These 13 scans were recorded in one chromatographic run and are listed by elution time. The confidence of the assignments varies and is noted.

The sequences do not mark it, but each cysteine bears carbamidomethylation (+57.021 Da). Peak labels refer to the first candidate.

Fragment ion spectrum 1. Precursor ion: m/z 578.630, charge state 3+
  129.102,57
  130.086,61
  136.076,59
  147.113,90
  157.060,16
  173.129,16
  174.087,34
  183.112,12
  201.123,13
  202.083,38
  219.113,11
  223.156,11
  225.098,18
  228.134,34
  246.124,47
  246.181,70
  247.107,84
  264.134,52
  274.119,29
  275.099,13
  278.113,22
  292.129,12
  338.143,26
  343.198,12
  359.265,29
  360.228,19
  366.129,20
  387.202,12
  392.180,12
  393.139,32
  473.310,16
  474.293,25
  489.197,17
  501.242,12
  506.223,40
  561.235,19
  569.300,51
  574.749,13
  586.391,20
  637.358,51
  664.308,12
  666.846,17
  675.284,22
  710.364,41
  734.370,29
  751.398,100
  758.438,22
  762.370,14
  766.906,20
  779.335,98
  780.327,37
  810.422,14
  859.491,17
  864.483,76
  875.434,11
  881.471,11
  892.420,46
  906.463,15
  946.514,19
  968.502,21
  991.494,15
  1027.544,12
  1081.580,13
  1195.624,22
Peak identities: no ion series assigned
First choice: unassigned

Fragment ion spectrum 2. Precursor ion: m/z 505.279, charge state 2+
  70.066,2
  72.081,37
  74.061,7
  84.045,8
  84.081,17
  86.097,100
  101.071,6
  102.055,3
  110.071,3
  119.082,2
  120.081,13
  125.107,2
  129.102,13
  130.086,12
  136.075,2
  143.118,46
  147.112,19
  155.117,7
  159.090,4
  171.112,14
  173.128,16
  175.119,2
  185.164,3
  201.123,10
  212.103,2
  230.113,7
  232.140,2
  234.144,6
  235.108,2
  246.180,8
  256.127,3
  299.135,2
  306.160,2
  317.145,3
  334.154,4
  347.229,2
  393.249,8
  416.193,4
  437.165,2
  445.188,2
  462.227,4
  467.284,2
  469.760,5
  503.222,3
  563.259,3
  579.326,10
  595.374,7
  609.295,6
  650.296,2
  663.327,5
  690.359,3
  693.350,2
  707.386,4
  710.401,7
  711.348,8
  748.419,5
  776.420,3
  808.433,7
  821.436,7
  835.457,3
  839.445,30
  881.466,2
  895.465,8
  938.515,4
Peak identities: 147.112 y1; 234.144 y2; 347.229 y3; 710.401 y6; 839.445 y7; 938.515 y8; 469.760 y8++; 171.112 b2; 437.165 b4; 663.327 b6; 776.420 b7; 129.102 y1-H2O; 130.086 y1-NH3; 821.436 y7-H2O; 143.118 a2; 748.419 a7; 173.128 int. LS-CO; 201.123 int. LS; 72.081 imm(V); 84.045 imm(E-H2O); 84.081 imm(K-NH3); 86.097 imm(L/I); 102.055 imm(E)
First choice: AVEDLLLSK plus a sodium ion in place of a proton (+21.982 Da), site not determined
Reliability: high
Other contenders: none in contention
From protein: Aldehyde-alcohol dehydrogenase (adhE, A0AAX1K2M4)

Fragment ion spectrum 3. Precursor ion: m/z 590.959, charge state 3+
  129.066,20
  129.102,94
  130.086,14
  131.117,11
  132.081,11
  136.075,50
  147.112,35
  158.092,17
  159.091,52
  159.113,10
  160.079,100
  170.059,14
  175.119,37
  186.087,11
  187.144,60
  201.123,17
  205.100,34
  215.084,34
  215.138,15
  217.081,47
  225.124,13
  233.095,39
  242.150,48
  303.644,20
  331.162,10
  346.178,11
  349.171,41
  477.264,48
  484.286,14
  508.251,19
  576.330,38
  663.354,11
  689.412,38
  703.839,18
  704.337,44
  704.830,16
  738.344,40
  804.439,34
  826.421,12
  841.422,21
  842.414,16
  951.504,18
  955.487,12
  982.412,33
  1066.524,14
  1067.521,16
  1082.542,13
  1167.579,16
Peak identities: 147.112 y1; 349.171 y3; 477.264 y4; 576.330 y5; 689.412 y6; 804.439 y7; 951.504 y8; 1167.579 y10; 233.095 b2; 346.178 b3; 129.102 y1-H2O; 130.086 y1-NH3; 331.162 y3-H2O; 703.839 y12-H2O++; 704.337 y12-NH3++; 215.084 b2-H2O; 205.100 a2
First choice: MTLQESEFDLVKSDK selected as M+1
Reliability: very high
Other contenders: none in contention
From protein: Endonuclease MutS2 (mutS2, Q8DSD1); Order not fixed by the main ion series: M1-T2, Q4-E5, S6-E7, S13-D14

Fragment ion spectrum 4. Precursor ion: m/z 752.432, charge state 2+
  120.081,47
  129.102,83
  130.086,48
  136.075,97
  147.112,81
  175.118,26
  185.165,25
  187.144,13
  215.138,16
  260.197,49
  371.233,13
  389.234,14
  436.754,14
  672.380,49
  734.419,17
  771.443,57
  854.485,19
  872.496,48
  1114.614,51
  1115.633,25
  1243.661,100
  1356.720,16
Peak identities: 147.112 y1; 260.197 y2; 389.234 y3; 672.380 b6; 771.443 b7; 872.496 b8; 436.754 b8++; 1114.614 b10; 1243.661 b11; 129.102 y1-H2O; 130.086 y1-NH3; 371.233 y3-H2O; 854.485 b8-H2O; 187.144 int. TI-CO; 215.138 int. TI; 136.075 imm(Y)
First choice: RYAPIAVTIEELK selected as M+1
Reliability: very high
Other contenders: none in contention
Order not fixed by the main ion series: R1-A6, I9-E10

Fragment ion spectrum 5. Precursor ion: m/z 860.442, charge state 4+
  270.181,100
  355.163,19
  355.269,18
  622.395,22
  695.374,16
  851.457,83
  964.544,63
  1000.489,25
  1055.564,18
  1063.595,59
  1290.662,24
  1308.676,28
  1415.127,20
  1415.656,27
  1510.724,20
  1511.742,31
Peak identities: 622.395 y5; 1290.662 y11; 1510.724 y13; 270.181 b3; 355.163 int. PQE
First choice: IVGIVKPQEGTTSESSSAGVGYSHDLTDYLAKK selected as M+1
Reliability: low
Other contenders: none in contention

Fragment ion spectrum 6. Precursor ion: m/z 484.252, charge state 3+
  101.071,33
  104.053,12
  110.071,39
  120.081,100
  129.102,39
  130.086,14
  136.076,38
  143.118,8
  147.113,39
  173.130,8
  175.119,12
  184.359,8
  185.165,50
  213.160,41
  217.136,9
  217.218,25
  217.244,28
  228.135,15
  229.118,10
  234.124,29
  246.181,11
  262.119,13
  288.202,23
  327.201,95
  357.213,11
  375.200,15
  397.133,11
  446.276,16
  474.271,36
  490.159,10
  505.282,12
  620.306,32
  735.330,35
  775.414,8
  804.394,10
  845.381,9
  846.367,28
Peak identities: 147.113 y1; 246.181 y2; 505.282 y4; 620.306 y5; 735.330 y6; 213.160 b2; 327.201 b3; 474.271 b4; 129.102 y1-H2O; 130.086 y1-NH3; 357.213 y3-NH3; 845.381 y7-H2O; 846.367 y7-NH3; 185.165 a2; 446.276 a4; 228.135 int. IN; 234.124 int. NF-CO; 262.119 int. NF; 375.200 int. INF; 490.159 int. QDDM; 101.071 imm(Q); 104.053 imm(M); 120.081 imm(F)
First choice: VINFLQDDMQVK selected as M+1
Reliability: very high
Other contenders: none in contention
From protein: Isocitrate dehydrogenase [NADP] (icd, Q59940); Order not fixed by the main ion series: V1-I2, L5-Q6, M9-Q10

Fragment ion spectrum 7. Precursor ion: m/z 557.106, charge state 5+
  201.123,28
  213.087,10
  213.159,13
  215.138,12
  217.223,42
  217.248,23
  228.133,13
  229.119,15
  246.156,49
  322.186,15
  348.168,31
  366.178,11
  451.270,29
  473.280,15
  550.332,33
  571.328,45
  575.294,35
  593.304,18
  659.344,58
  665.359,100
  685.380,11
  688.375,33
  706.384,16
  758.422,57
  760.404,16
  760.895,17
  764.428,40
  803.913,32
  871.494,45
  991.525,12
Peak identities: 246.156 y2; 473.280 y4; 659.344 y6; 758.422 y7; 871.494 y8; 760.404 y14++; 803.913 y15++; 229.119 b2; 366.178 b3; 593.304 b5; 706.384 b6; 991.525 y9-NH3; 348.168 b3-H2O; 575.294 b5-H2O; 688.375 b6-H2O; 201.123 a2; 213.087 int. PD; 213.159 int. IV; 228.133 int. IN; 322.186 int. AHL
First choice: Q[Deamidated]VHINIVEIKSPDLDAHLVGENIAR
Reliability: high
Other contenders: none in contention
From protein: Small ribosomal subunit protein uS3 (rpsC, P59186); Order not fixed by the main ion series: Q1-V2, I4-N5, V7-K10, P12-H17, G20-E21, N22-I23, A24-R25

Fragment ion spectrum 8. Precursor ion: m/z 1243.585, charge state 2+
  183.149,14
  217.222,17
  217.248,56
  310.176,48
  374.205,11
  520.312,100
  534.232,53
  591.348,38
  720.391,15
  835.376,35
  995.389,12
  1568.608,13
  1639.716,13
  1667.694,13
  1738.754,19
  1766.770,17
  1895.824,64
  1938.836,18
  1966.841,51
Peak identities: 310.176 y2; 520.312 y4; 591.348 y5; 720.391 y6; 534.232 b4; 835.376 b7; 1667.694 b15; 1766.770 b16; 1895.824 b17; 1966.841 b18; 1639.716 a15; 374.205 int. PIY
First choice: RFDN[Deamidated]GMICATENSAVVEAPIYK
Reliability: high
Other contenders: none in contention
From protein: Aldehyde-alcohol dehydrogenase (adhE, A0AAX1K2M4); Order not fixed by the main ion series: R1-N4, G5-I7, C8-V15, P19-I20, Y21-K22

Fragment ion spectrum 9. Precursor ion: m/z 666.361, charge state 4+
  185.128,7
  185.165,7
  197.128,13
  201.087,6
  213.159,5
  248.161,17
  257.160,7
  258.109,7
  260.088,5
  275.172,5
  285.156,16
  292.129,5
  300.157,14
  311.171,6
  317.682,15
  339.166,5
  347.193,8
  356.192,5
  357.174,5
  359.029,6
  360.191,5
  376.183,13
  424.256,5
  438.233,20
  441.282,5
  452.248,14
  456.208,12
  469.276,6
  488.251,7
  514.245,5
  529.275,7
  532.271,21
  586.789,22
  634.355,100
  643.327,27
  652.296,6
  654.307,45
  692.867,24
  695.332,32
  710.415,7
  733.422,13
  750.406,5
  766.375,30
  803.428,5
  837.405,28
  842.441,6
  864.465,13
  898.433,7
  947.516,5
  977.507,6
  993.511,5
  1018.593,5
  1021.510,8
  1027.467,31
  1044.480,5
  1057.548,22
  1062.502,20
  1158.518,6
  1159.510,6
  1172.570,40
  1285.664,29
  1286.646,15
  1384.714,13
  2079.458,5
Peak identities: 248.161 y2; 1057.548 y9; 529.275 y9++; 1172.570 y10; 586.789 y10++; 1285.664 y11; 643.327 y11++; 1384.714 y12; 692.867 y12++; 842.441 y15++; 185.128 b2; 356.192 b4; 469.276 b5; 710.415 b7; 339.166 b4-NH3; 452.248 b5-NH3; 441.282 a5; 258.109 int. AGE; 285.156 int. NGL; 300.157 int. GEI; 456.208 int. PTAGE
First choice: LANGLLQPTAGEIVIN[Deamidated]GLRPCPETK
Reliability: high
Other contenders: none in contention
From protein: ABC transporter ATP-binding protein (IGS65_002335, A0AAX1K3Q0); Order not fixed by the main ion series: L1-A2, N3-G4, L6-Q7, P8-A10, G11-I13, G17-E23, T24-K25

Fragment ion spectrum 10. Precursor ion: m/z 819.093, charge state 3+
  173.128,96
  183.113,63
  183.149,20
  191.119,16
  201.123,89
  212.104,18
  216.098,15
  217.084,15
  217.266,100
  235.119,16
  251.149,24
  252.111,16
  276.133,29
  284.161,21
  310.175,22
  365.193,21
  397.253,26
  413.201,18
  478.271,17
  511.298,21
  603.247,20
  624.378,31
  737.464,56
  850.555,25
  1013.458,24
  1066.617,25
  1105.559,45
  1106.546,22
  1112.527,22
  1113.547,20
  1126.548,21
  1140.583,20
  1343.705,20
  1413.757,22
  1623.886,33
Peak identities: 397.253 y3; 511.298 y4; 624.378 y5; 737.464 y6; 850.555 y7; 1066.617 y9; 1413.757 y12; 1623.886 y14; 201.123 b2; 1112.527 b10; 183.113 b2-H2O; 284.161 b3-H2O; 173.128 a2; 216.098 int. TN; 235.119 int. HP; 251.149 int. HL; 365.193 int. INH; 478.271 int. LINH
First choice: VTTNYDHPLAFETDLLINHLK selected as M+1
Reliability: very high
Other contenders: none in contention
From protein: Uridine kinase (udk, Q8DTG1); Order not fixed by the main ion series: V1-T2, T3-H7, P8-L9, F11-E12, T13-D14, H19-K21

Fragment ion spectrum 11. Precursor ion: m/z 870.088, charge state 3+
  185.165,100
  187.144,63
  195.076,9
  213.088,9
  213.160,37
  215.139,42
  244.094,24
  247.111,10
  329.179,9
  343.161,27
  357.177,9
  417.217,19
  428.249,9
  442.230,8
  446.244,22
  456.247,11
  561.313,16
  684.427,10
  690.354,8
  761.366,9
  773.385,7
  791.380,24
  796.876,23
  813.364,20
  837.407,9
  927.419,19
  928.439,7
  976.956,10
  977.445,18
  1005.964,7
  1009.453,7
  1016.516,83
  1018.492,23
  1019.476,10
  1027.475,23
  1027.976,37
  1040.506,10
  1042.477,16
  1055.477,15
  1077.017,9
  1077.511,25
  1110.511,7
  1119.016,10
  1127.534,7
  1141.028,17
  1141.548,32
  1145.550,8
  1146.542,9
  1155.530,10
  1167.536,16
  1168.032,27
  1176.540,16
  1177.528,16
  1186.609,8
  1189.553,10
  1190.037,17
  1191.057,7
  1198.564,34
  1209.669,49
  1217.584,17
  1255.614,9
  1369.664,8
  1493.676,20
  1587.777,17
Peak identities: 561.313 y4; 690.354 y5; 1016.516 y8; 1145.550 y9; 1587.777 y14; 927.419 y16++; 976.956 y17++; 1027.475 y18++; 1077.017 y19++; 1141.028 y21++; 1198.564 y22++; 213.160 b2; 456.247 b5; 773.385 y6-H2O; 1127.534 y9-H2O; 1018.492 y18-H2O++; 1189.553 y22-H2O++; 1190.037 y22-NH3++; 185.165 a2; 428.249 a5; 244.094 int. DGA; 329.179 int. GAVT; 343.161 int. DGAV; 357.177 int. LDGA; 1027.976 y18++ isotope
First choice: VLDGAVTVLDAQSGVEPQTETVWR + a calcium ion in place of two protons (+37.947 Da) (site open)
Reliability: low
Other contenders: none in contention

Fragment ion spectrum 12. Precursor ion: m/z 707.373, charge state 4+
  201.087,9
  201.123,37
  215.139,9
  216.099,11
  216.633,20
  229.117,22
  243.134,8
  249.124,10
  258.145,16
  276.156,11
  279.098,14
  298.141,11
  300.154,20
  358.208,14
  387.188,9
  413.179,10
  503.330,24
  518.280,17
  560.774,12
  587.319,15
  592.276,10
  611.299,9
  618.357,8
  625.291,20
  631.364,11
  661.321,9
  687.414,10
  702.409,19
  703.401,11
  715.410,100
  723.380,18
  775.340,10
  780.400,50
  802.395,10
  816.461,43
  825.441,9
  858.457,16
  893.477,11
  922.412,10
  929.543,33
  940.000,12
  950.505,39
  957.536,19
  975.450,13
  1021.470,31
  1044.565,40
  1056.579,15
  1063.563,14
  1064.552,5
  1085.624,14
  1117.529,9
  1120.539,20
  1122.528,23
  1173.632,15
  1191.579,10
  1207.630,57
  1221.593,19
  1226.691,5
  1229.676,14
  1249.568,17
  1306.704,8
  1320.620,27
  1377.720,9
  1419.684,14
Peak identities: 276.156 y2; 518.280 y4; 631.364 y5; 702.409 y6; 1173.632 y10; 587.319 y10++; 1044.565 b9; 893.477 b23+++; 258.145 y2-H2O; 387.188 y3-H2O; 703.401 y12-H2O++
First choice: QNNTTFIKPELDHLTQELALLEEK selected as M+2
Reliability: low
Other contenders: QNN[Deamidated]TTFIKPELDHLTQELALLEEK selected as M+1 [very low]; QN[Deamidated]NTTFIKPELDHLTQELALLEEK selected as M+1 [very low]; Q[Deamidated]NNTTFIKPELDHLTQELALLEEK selected as M+1 [very low]
From protein: Chromosome partition protein Smc (smc, A0AAX1K2Y6)

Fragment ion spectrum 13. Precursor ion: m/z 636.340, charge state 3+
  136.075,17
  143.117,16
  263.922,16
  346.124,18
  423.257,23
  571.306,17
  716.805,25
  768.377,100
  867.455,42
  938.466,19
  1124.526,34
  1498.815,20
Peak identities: no ion series assigned
First choice: none found

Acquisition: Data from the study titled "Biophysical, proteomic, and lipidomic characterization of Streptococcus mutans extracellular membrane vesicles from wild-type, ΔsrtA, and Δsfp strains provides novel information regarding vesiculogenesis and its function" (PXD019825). The sample was sourced from Streptococcus mutans serotype C. Digestion: trypsin. Acquired on Q Exactive HF.